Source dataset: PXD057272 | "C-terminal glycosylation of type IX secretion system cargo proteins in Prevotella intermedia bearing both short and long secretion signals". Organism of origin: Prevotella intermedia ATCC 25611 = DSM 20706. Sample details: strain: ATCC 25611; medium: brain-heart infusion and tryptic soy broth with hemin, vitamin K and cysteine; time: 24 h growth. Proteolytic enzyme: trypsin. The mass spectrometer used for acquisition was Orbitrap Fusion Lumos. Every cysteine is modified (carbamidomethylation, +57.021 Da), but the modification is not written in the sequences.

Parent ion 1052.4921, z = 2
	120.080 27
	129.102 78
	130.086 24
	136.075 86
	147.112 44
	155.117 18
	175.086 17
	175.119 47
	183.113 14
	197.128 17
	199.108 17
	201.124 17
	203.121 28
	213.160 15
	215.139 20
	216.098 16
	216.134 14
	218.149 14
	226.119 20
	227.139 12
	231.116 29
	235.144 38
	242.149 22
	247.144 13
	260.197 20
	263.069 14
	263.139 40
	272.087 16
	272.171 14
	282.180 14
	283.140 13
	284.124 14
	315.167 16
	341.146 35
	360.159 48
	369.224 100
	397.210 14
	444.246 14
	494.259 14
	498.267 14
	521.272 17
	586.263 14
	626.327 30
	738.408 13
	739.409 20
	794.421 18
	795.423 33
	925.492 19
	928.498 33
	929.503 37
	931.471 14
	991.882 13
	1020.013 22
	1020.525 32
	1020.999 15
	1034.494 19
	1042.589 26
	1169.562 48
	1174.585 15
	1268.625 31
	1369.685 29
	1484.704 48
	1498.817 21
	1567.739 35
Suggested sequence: VMELM[Oxidation]DTVDEWIQEPPR
How sure: 99%
Competing matches: nothing close
Theoretical neutral mass: 2102.9653 Da; Error: +2.1 ppm; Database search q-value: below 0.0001; Protein's organism: Prevotella intermedia; Measured neutral mass: 2102.970 Da
Annotated peaks:
	120.080 27 = n/a
	129.102 78 = n/a
	130.086 24 = n/a
	136.075 86 = n/a
	147.112 44 = n/a
	155.117 18 = n/a
	175.086 17 = n/a
	175.119 47 = y1
	183.113 14 = n/a
	197.128 17 = n/a
	199.108 17 = n/a
	201.124 17 = n/a
	203.121 28 = a2
	213.160 15 = n/a
	215.139 20 = n/a
	216.098 16 = n/a
	216.134 14 = n/a
	218.149 14 = n/a
	226.119 20 = n/a
	227.139 12 = n/a
	231.116 29 = b2
	235.144 38 = n/a
	242.149 22 = n/a
	247.144 13 = n/a
	260.197 20 = n/a
	263.069 14 = n/a
	263.139 40 = n/a
	272.087 16 = n/a
	272.171 14 = y2
	282.180 14 = n/a
	283.140 13 = n/a
	284.124 14 = n/a
	315.167 16 = n/a
	341.146 35 = n/a
	360.159 48 = b3
	369.224 100 = y3
	397.210 14 = n/a
	444.246 14 = n/a
	494.259 14 = n/a
	498.267 14 = y4
	521.272 17 = n/a
	586.263 14 = n/a
	626.327 30 = y5
	738.408 13 = n/a
	739.409 20 = y6
	794.421 18 = n/a
	795.423 33 = n/a
	925.492 19 = y7
	928.498 33 = n/a
	929.503 37 = n/a
	931.471 14 = n/a
	991.882 13 = n/a
	1020.013 22 = n/a
	1020.525 32 = n/a
	1020.999 15 = n/a
	1034.494 19 = n/a
	1042.589 26 = n/a
	1169.562 48 = y9
	1174.585 15 = n/a
	1268.625 31 = y10
	1369.685 29 = y11
	1484.704 48 = y12
	1498.817 21 = n/a
	1567.739 35 = y13-CH4SO